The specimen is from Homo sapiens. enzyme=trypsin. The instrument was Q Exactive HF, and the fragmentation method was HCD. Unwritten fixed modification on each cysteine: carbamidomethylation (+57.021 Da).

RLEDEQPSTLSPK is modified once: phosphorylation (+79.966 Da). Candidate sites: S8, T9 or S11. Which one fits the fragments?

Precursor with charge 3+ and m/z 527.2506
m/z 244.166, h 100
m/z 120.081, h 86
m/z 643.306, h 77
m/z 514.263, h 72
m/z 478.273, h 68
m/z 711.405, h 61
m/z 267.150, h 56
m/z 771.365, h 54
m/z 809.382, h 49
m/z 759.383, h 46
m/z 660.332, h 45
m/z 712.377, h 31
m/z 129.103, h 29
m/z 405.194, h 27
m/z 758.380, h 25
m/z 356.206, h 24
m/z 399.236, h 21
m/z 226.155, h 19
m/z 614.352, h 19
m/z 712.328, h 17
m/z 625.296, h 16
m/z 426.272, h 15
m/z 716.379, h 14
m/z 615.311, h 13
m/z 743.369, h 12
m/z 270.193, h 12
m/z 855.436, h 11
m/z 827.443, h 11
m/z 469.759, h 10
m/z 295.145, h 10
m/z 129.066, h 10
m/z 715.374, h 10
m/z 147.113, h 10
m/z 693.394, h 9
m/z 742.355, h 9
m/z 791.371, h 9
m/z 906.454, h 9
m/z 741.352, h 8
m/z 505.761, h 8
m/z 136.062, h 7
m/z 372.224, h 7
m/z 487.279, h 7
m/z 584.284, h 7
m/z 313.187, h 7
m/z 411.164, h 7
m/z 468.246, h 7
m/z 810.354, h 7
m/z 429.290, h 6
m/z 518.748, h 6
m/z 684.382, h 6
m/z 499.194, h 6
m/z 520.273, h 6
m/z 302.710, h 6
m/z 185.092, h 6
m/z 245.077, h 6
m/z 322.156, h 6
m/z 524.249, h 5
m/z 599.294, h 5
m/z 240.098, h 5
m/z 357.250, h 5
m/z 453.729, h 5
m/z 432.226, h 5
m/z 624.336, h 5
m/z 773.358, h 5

With the modification on S11 there is a fit to y3 at 411.164 and y4 at 524.249; with it on T9 there is not. The fragment evidence, y3 at 411.164 and y4 at 524.249, agrees with S11 but not with S8. The modification is located at S11, i.e. RLEDEQPSTLS(ph)PK.

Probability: 0.99
Peak assignments: 244.166 -> y2 | 643.306 -> b5 | 514.263 -> b4 | 711.405 -> y7-H3PO4 | 771.365 -> b6 | 809.382 -> y7 | 129.103 -> y1-H2O | 405.194 -> y7(2+) | 356.206 -> y7-H3PO4(2+) | 399.236 -> b3 | 226.155 -> y2-H2O | 614.352 -> y6-H3PO4 | 712.328 -> y6 | 625.296 -> y5 | 426.272 -> y4-H3PO4 | 615.311 -> a5 | 743.369 -> a6 | 270.193 -> b2 | 147.113 -> y1 | 791.371 -> y7-H2O | 313.187 -> y3-H3PO4 | 411.164 -> y3 | 185.092 -> int PS | 245.077 -> int ED | 322.156 -> b5(2+) | 524.249 -> y4